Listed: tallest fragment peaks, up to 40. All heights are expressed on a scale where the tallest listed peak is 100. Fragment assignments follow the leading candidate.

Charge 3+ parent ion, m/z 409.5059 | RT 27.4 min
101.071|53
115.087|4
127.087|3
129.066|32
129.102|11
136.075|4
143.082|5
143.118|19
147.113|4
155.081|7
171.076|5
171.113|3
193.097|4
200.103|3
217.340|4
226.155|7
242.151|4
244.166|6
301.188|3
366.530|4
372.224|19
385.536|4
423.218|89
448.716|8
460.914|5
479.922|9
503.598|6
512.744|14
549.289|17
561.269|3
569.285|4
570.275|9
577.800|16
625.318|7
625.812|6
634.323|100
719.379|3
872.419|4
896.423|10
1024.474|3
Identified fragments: 193.097 is a2 | 136.075 is imm(Y)
Best match: GYSHSC[Carbamidomethyl]C[Carbamidomethyl]LSR [0.60]
Precursor neutral mass: 1225.496 Da

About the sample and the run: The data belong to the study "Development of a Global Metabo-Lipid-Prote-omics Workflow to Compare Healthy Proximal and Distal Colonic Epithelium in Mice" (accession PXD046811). The biological source of the sample is Mus musculus. Recorded for this sample: genotype: wild type; health: healthy. The digest was prepared with trypsin. The fragmentation method was HCD, and the measurements were made on Q Exactive HF-X.